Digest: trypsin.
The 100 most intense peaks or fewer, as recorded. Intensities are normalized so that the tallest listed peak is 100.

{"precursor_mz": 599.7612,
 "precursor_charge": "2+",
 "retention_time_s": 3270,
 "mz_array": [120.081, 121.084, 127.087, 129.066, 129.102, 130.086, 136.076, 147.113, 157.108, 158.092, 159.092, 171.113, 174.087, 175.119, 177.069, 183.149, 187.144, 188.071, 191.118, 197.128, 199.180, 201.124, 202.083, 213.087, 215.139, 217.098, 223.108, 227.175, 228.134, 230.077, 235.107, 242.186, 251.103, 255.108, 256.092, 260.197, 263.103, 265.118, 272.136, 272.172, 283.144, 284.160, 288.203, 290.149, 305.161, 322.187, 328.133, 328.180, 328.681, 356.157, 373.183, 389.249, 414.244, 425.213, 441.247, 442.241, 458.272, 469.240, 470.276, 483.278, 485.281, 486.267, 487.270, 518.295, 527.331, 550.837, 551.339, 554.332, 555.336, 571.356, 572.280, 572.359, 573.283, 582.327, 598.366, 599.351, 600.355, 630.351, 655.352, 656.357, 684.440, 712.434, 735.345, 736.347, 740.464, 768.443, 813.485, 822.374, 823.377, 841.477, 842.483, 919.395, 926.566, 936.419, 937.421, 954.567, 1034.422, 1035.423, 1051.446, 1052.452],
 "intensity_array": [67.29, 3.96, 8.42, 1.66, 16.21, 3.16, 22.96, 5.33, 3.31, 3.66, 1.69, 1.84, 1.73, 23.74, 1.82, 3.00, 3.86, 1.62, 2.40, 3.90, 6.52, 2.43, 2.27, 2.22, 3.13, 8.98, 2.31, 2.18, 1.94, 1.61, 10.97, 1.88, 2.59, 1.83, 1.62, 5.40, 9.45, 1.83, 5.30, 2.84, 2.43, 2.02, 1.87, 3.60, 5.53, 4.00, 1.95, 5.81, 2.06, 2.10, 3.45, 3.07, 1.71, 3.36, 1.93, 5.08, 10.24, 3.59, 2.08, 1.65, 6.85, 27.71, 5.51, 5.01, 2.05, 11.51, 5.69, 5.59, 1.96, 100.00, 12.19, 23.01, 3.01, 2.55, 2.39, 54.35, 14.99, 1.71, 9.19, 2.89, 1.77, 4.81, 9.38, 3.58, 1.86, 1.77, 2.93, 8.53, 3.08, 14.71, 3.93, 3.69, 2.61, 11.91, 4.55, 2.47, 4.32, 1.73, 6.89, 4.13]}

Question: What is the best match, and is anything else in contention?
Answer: {"FDNSYSYFR": "almost certain"}

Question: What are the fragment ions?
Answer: 120.081: imm. F, 121.084: imm. F+i, 136.076: imm. Y, 157.108: y1-H2O, 158.092: y1-NH3, 175.119: y1, 235.107: a2, 263.103: b2, 305.161: y2-NH3, 322.187: y2, 572.280: y4, 573.283: y4+i, 735.345: y5, 736.347: y5+i, 822.374: y6, 823.377: y6+i, 919.395: y7-NH3, 936.419: y7, 937.421: y7+i, 1034.422: y8-NH3, 1035.423: y8-NH3+i, 1051.446: y8, 1052.452: y8+i

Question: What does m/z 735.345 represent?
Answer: m/z: 735.345 | Ion: y5 | Description: the last 5 residues (YSYFR), charge 1+